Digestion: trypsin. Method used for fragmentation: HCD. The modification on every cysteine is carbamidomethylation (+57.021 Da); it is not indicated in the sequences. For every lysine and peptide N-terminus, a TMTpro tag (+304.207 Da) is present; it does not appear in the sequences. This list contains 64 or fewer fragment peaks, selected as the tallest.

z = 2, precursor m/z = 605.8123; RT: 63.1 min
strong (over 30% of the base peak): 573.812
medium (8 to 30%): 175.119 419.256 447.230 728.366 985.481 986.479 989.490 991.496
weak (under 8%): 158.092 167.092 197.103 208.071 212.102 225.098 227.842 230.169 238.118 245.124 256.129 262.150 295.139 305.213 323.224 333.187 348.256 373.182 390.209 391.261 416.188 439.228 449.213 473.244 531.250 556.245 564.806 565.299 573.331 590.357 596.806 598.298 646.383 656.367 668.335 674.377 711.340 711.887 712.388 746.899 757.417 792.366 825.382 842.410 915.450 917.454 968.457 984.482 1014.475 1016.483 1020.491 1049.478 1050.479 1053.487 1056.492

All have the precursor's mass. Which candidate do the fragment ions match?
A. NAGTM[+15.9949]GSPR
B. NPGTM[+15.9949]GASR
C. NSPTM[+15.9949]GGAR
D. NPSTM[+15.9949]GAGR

NPGTM[+15.9949]GASR, labeled B. b and y ions matched in the spectrum: 3 for A, 8 for B, 3 for C and 3 for D.

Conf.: 99%
Fragment annotation: 158.092 = y1-NH3; 175.119 = y1; 245.124 = y2-NH3; 262.150 = y2; 305.213 = cleaved tag; 333.187 = y3; 373.182 = y4-NH3; 390.209 = y4; 391.261 = a1; 419.256 = b1; 473.244 = y5-CH4SO; 573.331 = b3; 573.812 = precursor-CH4SO 2+; 596.806 = precursor-H2O 2+; 646.383 = a4; 656.367 = b4-H2O; 674.377 = b4; 728.366 = y8-CH4SO; 757.417 = b5-CH4SO; 792.366 = y8